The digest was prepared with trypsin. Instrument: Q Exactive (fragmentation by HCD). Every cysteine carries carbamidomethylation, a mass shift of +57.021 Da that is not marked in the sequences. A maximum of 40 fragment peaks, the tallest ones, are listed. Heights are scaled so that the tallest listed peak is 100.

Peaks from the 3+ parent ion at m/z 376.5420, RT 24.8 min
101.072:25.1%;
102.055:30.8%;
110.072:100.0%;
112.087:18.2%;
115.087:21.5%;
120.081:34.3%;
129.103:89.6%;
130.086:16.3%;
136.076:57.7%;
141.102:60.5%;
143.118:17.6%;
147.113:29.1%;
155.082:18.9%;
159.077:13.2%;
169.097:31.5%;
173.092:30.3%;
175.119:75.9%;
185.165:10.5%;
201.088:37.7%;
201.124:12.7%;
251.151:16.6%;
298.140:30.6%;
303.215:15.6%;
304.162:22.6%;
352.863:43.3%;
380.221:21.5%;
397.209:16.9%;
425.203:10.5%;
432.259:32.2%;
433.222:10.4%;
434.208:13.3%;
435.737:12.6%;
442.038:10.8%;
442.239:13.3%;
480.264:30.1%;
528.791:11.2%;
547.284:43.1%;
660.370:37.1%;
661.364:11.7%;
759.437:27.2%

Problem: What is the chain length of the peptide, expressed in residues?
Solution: It contains 10 residues.

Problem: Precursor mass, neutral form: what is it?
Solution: The expression (m/z − 1.00728) × 3 evaluates to 1126.604 Da.

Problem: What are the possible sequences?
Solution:
  APAEVIDKER [very strong, 99%]

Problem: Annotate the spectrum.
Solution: {"102.06": "Imm-E", "112.09": "Imm-R-NH3", "141.10": "a(2)", "169.10": "b(2)", "175.12": "y(1)", "298.14": "int(PAE)", "304.16": "y(2)", "352.86": "y(9)+++", "380.22": "y(6)++", "397.21": "int(PAEV)", "432.26": "y(3)", "435.74": "y(7)-H2O++", "480.26": "y(8)++", "528.79": "y(9)++", "547.28": "y(4)", "660.37": "y(5)", "759.44": "y(6)"}